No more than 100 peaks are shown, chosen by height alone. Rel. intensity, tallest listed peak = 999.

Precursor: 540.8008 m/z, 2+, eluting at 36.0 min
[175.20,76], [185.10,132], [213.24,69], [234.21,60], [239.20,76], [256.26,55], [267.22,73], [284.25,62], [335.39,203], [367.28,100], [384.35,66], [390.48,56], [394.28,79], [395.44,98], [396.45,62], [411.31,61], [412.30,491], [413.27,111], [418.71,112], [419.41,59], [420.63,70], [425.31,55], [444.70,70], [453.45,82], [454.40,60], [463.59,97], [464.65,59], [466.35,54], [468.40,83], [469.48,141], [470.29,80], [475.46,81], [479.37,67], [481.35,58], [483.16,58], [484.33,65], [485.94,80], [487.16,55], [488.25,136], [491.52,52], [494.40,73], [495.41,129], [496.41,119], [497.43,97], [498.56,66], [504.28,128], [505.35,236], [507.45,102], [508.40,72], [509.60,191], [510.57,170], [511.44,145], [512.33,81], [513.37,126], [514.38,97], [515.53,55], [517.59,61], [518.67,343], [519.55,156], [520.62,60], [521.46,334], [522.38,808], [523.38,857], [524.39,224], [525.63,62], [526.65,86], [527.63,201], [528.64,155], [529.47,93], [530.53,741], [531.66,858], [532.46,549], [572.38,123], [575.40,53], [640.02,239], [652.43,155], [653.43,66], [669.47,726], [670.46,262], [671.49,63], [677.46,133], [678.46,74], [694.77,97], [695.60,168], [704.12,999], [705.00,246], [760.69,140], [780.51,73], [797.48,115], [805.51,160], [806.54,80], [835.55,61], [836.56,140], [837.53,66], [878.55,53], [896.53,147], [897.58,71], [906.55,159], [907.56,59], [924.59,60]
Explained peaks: 175.20 is y1 +R, 475.46 is y4 +AQT, 572.38 is y5 +P, 669.47 is y6 +P, 335.39 is y6++, 797.48 is y7 +Q, 896.53 is y8 +V, 185.10 is b1 +(+27.99)-R, 284.25 is b2 +V, 412.30 is b3 +Q, 677.46 is b6 +PPA, 805.51 is b7 +Q, 906.55 is b8 +T, 652.43 is y6-NH3, 780.51 is y7-NH3, 267.22 is b2-NH3, 394.28 is b3-H2O, 256.26 is a2, 384.35 is a3, 481.35 is a4, 531.66 is p-H2O++, 413.27 is b3 isotope, 653.43 is y6-NH3 isotope, 670.46 is y6 isotope, 678.46 is b6 isotope, 806.54 is b7 isotope, 897.58 is y8 isotope, 907.56 is b8 isotope
Best match: (+27.99)-RVQPPAQTR
Certainty: 0.80
Observed mass: 1079.587 Da

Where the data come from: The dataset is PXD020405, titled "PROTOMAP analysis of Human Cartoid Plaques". The analysed material came from Homo sapiens. Digestion: trypsin. Fragment ions were generated by CID. Fragment m/z values are accurate only to about 0.5.